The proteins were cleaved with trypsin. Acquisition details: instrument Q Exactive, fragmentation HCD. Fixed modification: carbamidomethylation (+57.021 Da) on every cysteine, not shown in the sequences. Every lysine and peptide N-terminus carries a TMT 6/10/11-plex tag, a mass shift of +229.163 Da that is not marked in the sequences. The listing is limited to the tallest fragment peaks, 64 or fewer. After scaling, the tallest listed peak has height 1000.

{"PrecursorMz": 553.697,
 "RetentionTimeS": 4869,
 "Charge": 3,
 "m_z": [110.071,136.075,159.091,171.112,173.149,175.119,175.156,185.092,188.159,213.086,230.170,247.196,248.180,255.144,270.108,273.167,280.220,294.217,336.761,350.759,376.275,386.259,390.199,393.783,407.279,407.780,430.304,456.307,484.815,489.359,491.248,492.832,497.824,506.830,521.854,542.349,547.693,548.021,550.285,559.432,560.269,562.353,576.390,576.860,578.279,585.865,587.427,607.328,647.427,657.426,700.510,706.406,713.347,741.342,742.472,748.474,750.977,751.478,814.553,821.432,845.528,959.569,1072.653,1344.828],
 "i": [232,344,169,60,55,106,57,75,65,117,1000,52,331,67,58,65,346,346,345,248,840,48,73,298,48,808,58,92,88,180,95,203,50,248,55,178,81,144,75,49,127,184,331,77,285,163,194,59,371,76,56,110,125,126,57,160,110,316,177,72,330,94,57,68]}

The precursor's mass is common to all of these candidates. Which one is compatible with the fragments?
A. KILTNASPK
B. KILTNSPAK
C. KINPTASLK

Final answer: C, KINPTASLK. b and y ions that find a matching peak: 7 for A, 7 for B and 18 for C.

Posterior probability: 99%
What each peak is: intact tag at 230.170; y(1) at 376.275; b(3)^2 at 407.780; y(4) at 647.427; b(1)^2 at 294.217; y(3) at 576.390; y(6) at 845.528; b(2)^2 at 350.759; b(5)^2 at 506.830; b(1) at 587.427; y(2) at 489.359; b(6)^2 at 542.349; b(3) at 814.553; b(7)^2 at 585.865; y(5) at 748.474; precursor-NH3^3 at 548.021; y(7) at 959.569; b(4)^2 at 456.307; precursor-H2O^3 at 547.693; b(7)-H2O^2 at 576.860; y(8) at 1072.653; b(2) at 700.510; b(5)-H2O^2 at 497.824; a(1) at 559.432